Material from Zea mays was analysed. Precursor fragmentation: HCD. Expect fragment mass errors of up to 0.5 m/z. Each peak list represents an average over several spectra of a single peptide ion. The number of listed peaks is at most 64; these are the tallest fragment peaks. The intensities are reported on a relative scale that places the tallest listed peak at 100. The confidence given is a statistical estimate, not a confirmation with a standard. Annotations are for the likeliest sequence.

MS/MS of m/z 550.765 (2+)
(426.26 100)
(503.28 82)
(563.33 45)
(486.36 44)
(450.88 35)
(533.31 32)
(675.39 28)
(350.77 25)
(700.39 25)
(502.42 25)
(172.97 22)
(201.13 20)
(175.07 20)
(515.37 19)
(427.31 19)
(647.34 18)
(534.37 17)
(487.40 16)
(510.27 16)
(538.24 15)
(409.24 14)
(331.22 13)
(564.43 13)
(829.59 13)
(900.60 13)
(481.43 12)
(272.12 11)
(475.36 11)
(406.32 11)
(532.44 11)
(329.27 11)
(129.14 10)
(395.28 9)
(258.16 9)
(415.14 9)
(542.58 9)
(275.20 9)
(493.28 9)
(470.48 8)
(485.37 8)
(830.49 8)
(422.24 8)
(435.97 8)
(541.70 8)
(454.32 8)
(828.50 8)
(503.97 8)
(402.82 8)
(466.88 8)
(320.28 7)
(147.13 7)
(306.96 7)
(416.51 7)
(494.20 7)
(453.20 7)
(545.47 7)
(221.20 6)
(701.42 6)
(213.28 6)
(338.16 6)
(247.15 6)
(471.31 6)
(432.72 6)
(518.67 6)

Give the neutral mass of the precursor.
1099.515 Da, calculated as (m/z − 1.00728) × 2.

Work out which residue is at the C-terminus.
The residue is arginine (R).

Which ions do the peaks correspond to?
m/z 175.07: y_1
m/z 329.27: y_3
m/z 426.26: y_4
m/z 563.33: y_5
m/z 700.39: y_6
m/z 350.77: y_6++
m/z 900.60: y_8
m/z 450.88: y_8++
m/z 515.37: y_9++
m/z 201.13: b_2
m/z 538.24: b_5
m/z 675.39: b_6
m/z 338.16: b_6++
m/z 409.24: y_4-NH3
m/z 510.27: a_5
m/z 647.34: a_6
m/z 272.12: b_3 or y_2
m/z 415.14: y_7++ or b_8++
m/z 541.70: prec-H2O++
m/z 427.31: y_4 isotope
m/z 564.43: y_5 isotope
m/z 701.42: y_6 isotope

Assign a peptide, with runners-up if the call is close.
AEAEHHPGPR (99%)